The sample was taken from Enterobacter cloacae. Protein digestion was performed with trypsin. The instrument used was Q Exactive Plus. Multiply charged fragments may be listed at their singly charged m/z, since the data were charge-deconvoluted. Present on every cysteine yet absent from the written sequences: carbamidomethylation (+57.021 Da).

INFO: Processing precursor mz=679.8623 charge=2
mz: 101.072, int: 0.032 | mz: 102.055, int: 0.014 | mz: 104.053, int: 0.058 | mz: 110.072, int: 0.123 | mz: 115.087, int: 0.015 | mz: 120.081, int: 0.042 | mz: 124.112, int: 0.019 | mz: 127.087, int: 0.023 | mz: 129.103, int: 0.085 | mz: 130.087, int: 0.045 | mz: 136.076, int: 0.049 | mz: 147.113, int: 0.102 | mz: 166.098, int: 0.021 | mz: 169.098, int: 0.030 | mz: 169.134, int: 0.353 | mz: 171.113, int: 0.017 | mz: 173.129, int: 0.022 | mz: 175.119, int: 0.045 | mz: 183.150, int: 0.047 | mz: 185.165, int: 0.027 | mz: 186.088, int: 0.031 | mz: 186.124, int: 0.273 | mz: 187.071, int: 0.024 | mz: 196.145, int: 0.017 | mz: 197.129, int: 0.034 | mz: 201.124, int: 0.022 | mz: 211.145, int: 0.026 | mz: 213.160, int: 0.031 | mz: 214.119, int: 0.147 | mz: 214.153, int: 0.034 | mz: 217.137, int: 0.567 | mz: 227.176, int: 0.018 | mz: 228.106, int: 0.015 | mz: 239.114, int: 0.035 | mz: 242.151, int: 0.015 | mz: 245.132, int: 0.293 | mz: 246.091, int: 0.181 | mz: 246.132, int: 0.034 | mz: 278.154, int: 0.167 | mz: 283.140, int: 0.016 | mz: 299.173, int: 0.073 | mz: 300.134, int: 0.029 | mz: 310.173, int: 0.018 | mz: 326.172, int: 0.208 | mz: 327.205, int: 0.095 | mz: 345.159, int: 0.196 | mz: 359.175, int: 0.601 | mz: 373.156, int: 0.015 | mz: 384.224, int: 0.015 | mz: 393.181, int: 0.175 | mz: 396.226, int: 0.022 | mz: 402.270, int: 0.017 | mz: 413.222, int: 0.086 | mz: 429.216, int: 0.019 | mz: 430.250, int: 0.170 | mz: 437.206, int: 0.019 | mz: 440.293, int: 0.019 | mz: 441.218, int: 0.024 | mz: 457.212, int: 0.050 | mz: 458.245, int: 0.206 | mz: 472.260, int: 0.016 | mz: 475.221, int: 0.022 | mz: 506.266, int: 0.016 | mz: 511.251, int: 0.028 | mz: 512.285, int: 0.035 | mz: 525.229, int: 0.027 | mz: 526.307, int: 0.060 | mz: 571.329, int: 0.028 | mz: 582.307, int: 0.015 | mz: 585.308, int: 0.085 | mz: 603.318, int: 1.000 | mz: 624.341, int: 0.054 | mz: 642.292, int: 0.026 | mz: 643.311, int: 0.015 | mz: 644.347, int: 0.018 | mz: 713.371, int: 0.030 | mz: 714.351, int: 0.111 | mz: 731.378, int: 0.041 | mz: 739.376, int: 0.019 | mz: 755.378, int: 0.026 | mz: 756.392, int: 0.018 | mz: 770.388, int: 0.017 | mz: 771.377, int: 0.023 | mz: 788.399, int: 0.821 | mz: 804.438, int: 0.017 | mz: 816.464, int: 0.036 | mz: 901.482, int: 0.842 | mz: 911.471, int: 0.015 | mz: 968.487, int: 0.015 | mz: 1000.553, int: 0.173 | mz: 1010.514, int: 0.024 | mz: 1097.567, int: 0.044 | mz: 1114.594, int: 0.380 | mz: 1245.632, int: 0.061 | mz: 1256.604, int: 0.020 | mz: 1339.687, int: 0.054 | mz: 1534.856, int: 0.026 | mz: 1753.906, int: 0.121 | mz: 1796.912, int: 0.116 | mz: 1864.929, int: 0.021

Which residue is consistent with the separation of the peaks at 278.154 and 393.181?
The step is 115.027; aspartate (D) has residue mass 115.027 and matches it.

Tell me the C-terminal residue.
Residue: lysine (K).

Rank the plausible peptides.
IMNVLGQPIDMK [near certain, 99%]

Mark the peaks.
y5 = 603.318 | y8 = 901.482 | y7 = 788.399 | b3 = 359.175 | a2 = 217.137 | y10 = 1114.594 | b2 = 245.132 | int(NV-CO) = 186.124 | int(PID) = 326.172 | b4 = 458.245 | int(MNV) = 345.159 | int(MN) = 246.091 | y3 = 393.181 | y9 = 1000.553 | a4 = 430.250 | y2 = 278.154 | int(NV) = 214.119 | y6-NH3 = 714.351 | y1 = 147.113 | int(NVL) = 327.205 | y1-H2O = 129.103 | y5-H2O = 585.308 | int(LGQ) = 299.173 | y11 = 1245.632 | Imm-M = 104.053 | int(PIDM) = 457.212 | int(PI-CO) = 183.150 | y1-NH3 = 130.087 | y10-NH3 = 1097.567 | y6 = 731.378 | Imm-Q = 101.072 | int(GQ) = 186.088 | int(VL) = 213.160 | y6-H2O = 713.371 | b5 = 571.329 | int(VL-CO) = 185.165 | int(PI) = 211.145 | b4-NH3 = 441.218 | y7-NH3 = 771.377 | int(LGQP) = 396.226 | b7-NH3 = 739.376 | y7-H2O = 770.388 | int(LG) = 171.113 | y4 = 506.266 | int(GQP) = 283.140 | int(NVLG) = 384.224